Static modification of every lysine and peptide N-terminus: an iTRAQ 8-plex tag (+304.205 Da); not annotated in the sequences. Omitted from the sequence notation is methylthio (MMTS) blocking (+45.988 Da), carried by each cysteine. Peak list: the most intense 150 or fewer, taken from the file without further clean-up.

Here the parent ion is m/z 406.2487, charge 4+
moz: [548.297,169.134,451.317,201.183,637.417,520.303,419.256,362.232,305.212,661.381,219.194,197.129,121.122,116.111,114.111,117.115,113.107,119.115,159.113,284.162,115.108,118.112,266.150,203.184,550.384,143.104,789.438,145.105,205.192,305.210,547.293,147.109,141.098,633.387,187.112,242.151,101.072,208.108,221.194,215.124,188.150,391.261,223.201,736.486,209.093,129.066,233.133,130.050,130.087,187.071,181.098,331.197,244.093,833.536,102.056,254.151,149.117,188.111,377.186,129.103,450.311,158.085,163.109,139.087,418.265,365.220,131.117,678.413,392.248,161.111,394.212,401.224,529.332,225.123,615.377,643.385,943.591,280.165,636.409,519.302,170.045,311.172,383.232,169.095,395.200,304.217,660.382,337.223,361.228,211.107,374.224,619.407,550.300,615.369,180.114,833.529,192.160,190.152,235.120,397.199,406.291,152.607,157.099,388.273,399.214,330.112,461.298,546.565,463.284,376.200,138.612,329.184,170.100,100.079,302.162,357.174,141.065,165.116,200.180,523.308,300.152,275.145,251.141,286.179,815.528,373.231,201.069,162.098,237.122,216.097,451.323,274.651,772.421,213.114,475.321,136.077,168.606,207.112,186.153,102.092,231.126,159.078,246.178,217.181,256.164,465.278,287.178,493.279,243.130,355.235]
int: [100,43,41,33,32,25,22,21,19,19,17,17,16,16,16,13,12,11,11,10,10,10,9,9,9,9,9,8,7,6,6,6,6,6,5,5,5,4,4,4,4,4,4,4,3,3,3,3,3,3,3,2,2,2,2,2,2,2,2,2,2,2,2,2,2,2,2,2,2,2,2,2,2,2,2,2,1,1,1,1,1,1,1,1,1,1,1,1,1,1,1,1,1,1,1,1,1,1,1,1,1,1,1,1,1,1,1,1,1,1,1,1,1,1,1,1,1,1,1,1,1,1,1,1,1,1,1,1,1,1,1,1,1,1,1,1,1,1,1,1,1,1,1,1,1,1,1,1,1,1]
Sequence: GGEIQPVSVK
P(correct): 99%
Modified residues: only the fixed ones | Calculated monoisotopic mass: 1620.9660 Da | Precursor error: -0.2 ppm | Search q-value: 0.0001 | Organism: Homo sapiens | Precursor neutral mass: 1620.966 Da
Ion assignments: imm. Q (101.072), imm. E (102.056), tag reporter (113.107), tag reporter (114.111), tag reporter (115.108), tag reporter (116.111), tag reporter (117.115), tag reporter (118.112), tag reporter (119.115), tag reporter (121.122), int GE-CO (159.078), int PV-CO (169.134), int GE (187.071), int PV (197.129), int IQ (242.151), int PVS-H2O (266.150), int PVS (284.162), int GEI (300.152), tag ion (305.212), b1 (362.232), a2 (391.261), b2 (419.256), y1 (451.317), a3 (520.303), y7-NH3²⁺ (529.332), b3 (548.297), y2 (550.384), y3-H2O (619.407), a4 (633.387), y3 (637.417), b4 (661.381), y4 (736.486), b5 (789.438), y5-H2O (815.528), y5 (833.536), y6-H2O (943.591)

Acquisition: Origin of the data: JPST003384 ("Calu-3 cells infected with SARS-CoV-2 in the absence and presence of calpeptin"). Material from Homo sapiens was analysed. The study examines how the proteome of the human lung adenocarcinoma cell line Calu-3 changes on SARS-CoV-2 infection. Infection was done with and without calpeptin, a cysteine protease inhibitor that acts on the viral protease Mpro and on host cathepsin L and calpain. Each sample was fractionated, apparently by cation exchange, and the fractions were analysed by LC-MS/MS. Recorded for this sample: strain: Calu-3; material: cells. enzyme=trypsin. For these measurements the instrument was TripleTOF 5600.